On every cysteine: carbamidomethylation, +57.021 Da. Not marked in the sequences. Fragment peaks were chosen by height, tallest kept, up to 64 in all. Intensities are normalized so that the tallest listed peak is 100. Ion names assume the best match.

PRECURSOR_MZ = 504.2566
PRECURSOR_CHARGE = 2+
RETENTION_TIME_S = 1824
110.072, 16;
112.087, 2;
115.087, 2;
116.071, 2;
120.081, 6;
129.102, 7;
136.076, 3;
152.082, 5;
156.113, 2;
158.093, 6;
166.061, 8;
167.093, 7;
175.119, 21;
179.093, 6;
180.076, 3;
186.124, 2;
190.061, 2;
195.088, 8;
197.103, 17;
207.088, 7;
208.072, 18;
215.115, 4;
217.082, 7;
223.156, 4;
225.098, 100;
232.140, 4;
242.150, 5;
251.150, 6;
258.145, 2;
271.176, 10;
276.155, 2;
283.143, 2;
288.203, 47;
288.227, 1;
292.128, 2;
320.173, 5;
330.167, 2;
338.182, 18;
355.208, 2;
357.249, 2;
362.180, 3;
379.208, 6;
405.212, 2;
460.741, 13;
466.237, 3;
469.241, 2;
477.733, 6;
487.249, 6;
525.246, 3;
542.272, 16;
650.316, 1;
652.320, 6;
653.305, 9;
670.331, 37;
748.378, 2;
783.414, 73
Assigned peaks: b2 (225.10), y6 (783.41), y5 (670.33), y1 (175.12), b3 (338.18), a2 (197.10), imm H (110.07), y4 (542.27), y7 2+ (460.74), y5-NH3 (653.31), b2-H2O (207.09), imm F (120.08), y1-NH3 (158.09), internal HL (251.15), y3 (379.21), internal LQ (242.15), b3-H2O (320.17), internal HL-CO (223.16), y2 (232.14), y2-NH3 (215.12), y3-NH3 (362.18), imm Y (136.08), b4 (466.24), y4-NH3 (525.25), internal LQY (405.21), imm R-NH3 (112.09), internal QY (292.13)
Peptide call: SHLQYFGR (0.99)
Molecular formula: C46H66N14O12
Monoisotopic mass: 1006.4985 Da
Precursor error: +0.2 ppm
Intensity explained: 70%
Bonds covered: 7 of 7
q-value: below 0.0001
Species: Homo sapiens
Observed mass: 1006.499 Da
Residues the ladder does not order: none

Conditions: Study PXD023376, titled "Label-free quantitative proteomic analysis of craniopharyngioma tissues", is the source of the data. This one is from Homo sapiens. Conditions of this sample: material: tumor tissue; clinical group: adamantinomatous craniopharyngioma. Digestion protease: trypsin. Tandem mass spectra were obtained on Q Exactive Plus by means of HCD fragmentation.